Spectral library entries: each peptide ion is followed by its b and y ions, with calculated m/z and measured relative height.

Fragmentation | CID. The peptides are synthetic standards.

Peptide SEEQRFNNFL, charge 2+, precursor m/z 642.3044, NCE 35
m=217.082 h=1 b2
m=279.170 h=24 y2
m=346.124 h=4 b3
m=389.180 h=2 b6²⁺
m=393.213 h=7 y3
m=405.716 h=1 y6²⁺
m=446.201 h=2 b7²⁺
m=474.183 h=8 b4
m=503.223 h=8 b8²⁺
m=507.256 h=8 y4
m=534.267 h=9 y8²⁺
m=576.757 h=100 b9²⁺
m=630.284 h=17 b5
m=654.325 h=2 y5
m=777.353 h=10 b6
m=810.426 h=8 y6
m=891.396 h=20 b7
m=938.484 h=4 y7
m=1005.438 h=37 b8
m=1067.527 h=3 y8
m=1152.507 h=3 b9

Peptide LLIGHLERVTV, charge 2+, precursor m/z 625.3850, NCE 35
m=219.134 h=4 y2
m=227.175 h=15 b2
m=302.177 h=1 y5²⁺
m=318.202 h=1 y3
m=324.216 h=1 b6²⁺
m=340.259 h=3 b3
m=397.281 h=5 b4
m=427.248 h=31 y7²⁺
m=455.759 h=28 y8²⁺
m=466.787 h=37 b8²⁺
m=474.303 h=13 y4
m=512.301 h=91 y9²⁺
m=516.322 h=47 b9²⁺
m=534.340 h=19 b5
m=566.846 h=100 b10²⁺
m=568.843 h=18 y10²⁺
m=603.346 h=37 y5
m=647.424 h=14 b6
m=716.430 h=40 y6
m=776.466 h=9 b7
m=853.489 h=23 y7
m=910.510 h=51 y8
m=932.568 h=4 b8
m=1023.595 h=22 y9
m=1031.636 h=10 b9
m=1132.684 h=1 b10
m=1136.679 h=1 y10

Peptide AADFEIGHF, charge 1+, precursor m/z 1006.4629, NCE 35
m=303.145 h=9 y2
m=360.167 h=16 y3
m=405.177 h=1 b4
m=473.251 h=21 y4
m=534.219 h=6 b5
m=602.293 h=9 y5
m=647.304 h=6 b6
m=704.325 h=10 b7
m=749.362 h=38 y6
m=841.384 h=100 b8
m=864.389 h=11 y7
m=935.426 h=1 y8

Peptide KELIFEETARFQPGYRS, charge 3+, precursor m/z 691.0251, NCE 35
m=213.111 h=1 y3²⁺
m=258.145 h=3 b2
m=262.151 h=1 y2
m=290.148 h=2 y5²⁺
m=316.194 h=1 b5²⁺
m=354.177 h=4 y6²⁺
m=371.229 h=3 b3
m=425.214 h=1 y3
m=427.711 h=1 y7²⁺
m=445.237 h=1 b7²⁺
m=482.236 h=1 y4
m=484.313 h=4 b4
m=495.761 h=1 b8²⁺
m=505.762 h=1 y8²⁺
m=531.279 h=1 b9²⁺
m=541.281 h=2 y9²⁺
m=579.289 h=8 y5
m=591.804 h=11 y10²⁺
m=609.330 h=2 b10²⁺
m=631.381 h=2 b5
m=656.326 h=14 y11²⁺
m=682.864 h=8 b11²⁺
m=707.347 h=1 y6
m=720.847 h=10 y12²⁺
m=746.893 h=2 b12²⁺
m=760.424 h=1 b6
m=794.381 h=68 y13²⁺
m=795.420 h=10 b13²⁺
m=823.930 h=1 b14²⁺
m=850.923 h=44 y14²⁺
m=854.416 h=3 y7
m=889.467 h=2 b7
m=905.462 h=5 b15²⁺
m=907.465 h=78 y15²⁺
m=971.987 h=100 y16²⁺
m=990.514 h=1 b8
m=1010.517 h=1 y8
m=1061.551 h=1 b9
m=1081.554 h=1 y9
m=1182.601 h=1 y10
m=1311.644 h=1 y11
m=1364.721 h=1 b11
m=1492.779 h=1 b12

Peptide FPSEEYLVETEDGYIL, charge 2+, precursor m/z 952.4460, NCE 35
m=332.160 h=2 b3
m=408.249 h=1 y3
m=461.203 h=4 b4
m=465.271 h=5 y4
m=580.298 h=9 y5
m=590.246 h=10 b5
m=709.340 h=13 y6
m=753.309 h=15 b6
m=810.388 h=51 y7
m=866.393 h=36 b7
m=939.431 h=96 y8
m=965.461 h=100 b8
m=1038.499 h=30 y9
m=1094.504 h=79 b9
m=1151.583 h=12 y10
m=1195.552 h=15 b10
m=1314.646 h=14 y11
m=1324.594 h=22 b11
m=1439.621 h=5 b12
m=1443.689 h=3 y12
m=1496.643 h=34 b13
m=1572.732 h=2 y13
m=1659.706 h=85 b14
m=1659.764 h=85 y14
m=1772.790 h=2 b15